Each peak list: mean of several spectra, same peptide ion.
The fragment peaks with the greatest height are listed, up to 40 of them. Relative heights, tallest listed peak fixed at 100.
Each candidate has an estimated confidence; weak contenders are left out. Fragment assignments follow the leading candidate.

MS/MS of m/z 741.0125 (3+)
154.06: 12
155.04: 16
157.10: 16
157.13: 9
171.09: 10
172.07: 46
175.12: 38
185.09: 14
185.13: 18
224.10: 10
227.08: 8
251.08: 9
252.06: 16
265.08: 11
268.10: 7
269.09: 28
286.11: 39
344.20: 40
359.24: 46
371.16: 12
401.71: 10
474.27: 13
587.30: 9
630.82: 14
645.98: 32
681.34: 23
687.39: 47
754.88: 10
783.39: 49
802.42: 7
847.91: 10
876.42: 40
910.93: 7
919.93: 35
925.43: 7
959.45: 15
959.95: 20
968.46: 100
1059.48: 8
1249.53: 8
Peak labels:
- 175.12: y1 +R
- 359.24: y3 +AL
- 474.27: y4 +D
- 687.39: y6 +GR
- 344.20: y6²⁺
- 802.42: y7 +N[+0.9840]
- 401.71: y7²⁺
- 587.30: y11²⁺
- 630.82: y12²⁺ +S
- 681.34: y13²⁺ +T
- 754.88: y14²⁺ +F
- 783.39: y15²⁺ +G
- 847.91: y16²⁺ +E
- 876.42: y17²⁺ +G
- 919.93: y18²⁺ +S
- 968.46: y19²⁺ +P
- 645.98: y19³⁺
- 172.07: b2 +NG
- 286.11: b3 +N
- 910.93: y18-H2O²⁺
- 959.45: y19-H2O²⁺
- 959.95: y19-NH3²⁺
- 154.06: b2-H2O
- 155.04: b2-NH3
- 268.10: b3-H2O
- 269.09: b3-NH3
- 157.10: int(GV)
- 157.13: int(AL-CO)
- 185.09: int(PS)
- 185.13: int(AL)
- 371.16: int(PSGE)
Likeliest peptide: NGNPSGEGFTSGVTNN[+0.9840]GRDALR 99%
Formula: C89H141N31O36; Share of listed intensity explained: 90%; Cleavages seen: 15 of 21; Order not shown by the fragments: N1-G2, G12-N15, G17-R18, A20-L21

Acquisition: In terms of species, the sample is from Escherichia coli. Fragmentation type: HCD.